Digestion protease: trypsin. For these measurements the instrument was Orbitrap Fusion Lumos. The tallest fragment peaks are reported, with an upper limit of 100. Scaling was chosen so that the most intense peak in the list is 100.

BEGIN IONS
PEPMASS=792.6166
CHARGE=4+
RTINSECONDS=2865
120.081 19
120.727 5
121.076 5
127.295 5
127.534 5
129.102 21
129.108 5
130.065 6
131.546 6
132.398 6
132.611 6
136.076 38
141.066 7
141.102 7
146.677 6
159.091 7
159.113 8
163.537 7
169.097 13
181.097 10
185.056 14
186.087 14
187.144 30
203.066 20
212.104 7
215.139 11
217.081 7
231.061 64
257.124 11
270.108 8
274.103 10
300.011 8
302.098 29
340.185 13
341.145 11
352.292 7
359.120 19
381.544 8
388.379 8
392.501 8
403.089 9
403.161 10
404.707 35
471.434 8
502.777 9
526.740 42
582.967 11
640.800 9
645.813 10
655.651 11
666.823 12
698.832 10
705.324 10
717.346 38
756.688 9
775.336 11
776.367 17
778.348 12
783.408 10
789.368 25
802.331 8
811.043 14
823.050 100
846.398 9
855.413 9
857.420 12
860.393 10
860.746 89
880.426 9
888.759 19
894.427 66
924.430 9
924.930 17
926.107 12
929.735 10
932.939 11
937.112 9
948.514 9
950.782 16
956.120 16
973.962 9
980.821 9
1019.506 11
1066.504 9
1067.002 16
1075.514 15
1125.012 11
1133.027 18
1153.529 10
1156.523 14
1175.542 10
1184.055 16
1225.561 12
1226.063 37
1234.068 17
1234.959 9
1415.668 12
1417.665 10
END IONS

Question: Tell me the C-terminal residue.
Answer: That is arginine (R).

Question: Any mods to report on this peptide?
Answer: No reportable modification.

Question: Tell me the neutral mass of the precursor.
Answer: Take the m/z, subtract 1.00728, multiply what remains by 4, and you get 3166.437 Da.

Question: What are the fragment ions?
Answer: y5^2+ = 340.185, y6^2+ = 404.707, y8^2+ = 526.740, y10^2+ = 640.800, y14^2+ = 932.939, y16^2+ = 1075.514, y16^3+ = 717.346, y17^2+ = 1133.027, y18^3+ = 789.368, y19^2+ = 1234.068, y19^3+ = 823.050, y20^3+ = 860.746, y21^3+ = 894.427, y22^3+ = 937.112, y23^3+ = 956.120, b2 = 231.061, b3 = 302.098, b4 = 359.120, y13-17^2+ = 860.393, y14-17^2+ = 924.430, y15-17^2+ = 973.962, y16-18^2+ = 1066.504, y16-17^2+ = 1067.002, y19-17^2+ = 1225.561, a2 = 203.066, a3 = 274.103, internal-GQ = 186.087, internal-TL-28 = 187.144, internal-TL = 215.139, internal-TD = 217.081, internal-AGQ = 257.124, internal-TDW = 403.161, immonium Y = 136.076, immonium W = 159.091, y14-17^2+ M+1 = 924.930

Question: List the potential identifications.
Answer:
1) DDAGQTLTTDWVQWNRLDEDEQYRGR	very strong

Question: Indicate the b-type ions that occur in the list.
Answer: b2, b3 and b4.